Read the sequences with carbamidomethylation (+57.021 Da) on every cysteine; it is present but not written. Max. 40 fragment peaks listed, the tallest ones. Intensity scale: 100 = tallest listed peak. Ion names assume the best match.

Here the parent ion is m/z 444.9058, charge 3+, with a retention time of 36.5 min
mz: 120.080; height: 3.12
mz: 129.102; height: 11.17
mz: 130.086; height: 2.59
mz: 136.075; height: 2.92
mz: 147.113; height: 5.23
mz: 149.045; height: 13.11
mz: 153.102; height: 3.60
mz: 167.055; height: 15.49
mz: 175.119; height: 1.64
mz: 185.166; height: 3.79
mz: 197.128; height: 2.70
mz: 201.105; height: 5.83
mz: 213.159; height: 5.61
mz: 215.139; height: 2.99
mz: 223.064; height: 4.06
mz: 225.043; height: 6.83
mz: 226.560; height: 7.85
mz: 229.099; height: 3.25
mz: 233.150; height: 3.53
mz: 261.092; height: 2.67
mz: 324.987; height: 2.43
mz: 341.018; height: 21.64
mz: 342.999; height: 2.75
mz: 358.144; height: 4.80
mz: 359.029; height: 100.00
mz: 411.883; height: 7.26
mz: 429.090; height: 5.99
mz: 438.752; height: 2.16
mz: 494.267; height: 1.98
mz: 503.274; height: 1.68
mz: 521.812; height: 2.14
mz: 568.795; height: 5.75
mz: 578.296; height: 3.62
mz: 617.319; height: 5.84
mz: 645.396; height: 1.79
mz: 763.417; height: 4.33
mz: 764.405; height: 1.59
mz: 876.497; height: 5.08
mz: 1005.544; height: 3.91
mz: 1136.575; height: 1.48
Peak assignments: {"y1-H2O": 129.102, "y1-NH3": 130.086, "y1": 147.113, "b2": 197.128, "y11³⁺": 411.883, "y8²⁺": 438.752, "y9-H2O²⁺": 494.267, "y9²⁺": 503.274, "y10²⁺": 568.795, "y5": 578.296, "y11²⁺": 617.319, "y7": 763.417, "y8": 876.497, "y9": 1005.544, "y10": 1136.575}
Ranking:
  VPMELGKGTCIK | firm, 99%
Modified residues: only the fixed ones; Elemental formula: C57H101N15O17S2; Theoretical neutral mass: 1331.6941 Da; Backbone bonds with an ion: 7 of 11; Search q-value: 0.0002; Source protein: M42 family peptidase (CBS1_07220, A0AAE5XCM4); Protein's organism: Fervidobacterium changbaicum; Order not fixed by the main ion series: G6-K7, G8-I11

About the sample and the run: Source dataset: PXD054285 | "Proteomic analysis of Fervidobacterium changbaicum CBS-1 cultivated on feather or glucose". Sample species: Fervidobacterium changbaicum. Sample details: strain: CBS-1; genome: CP026721. Cleaved with trypsin. Data acquired on Orbitrap Exploris 480.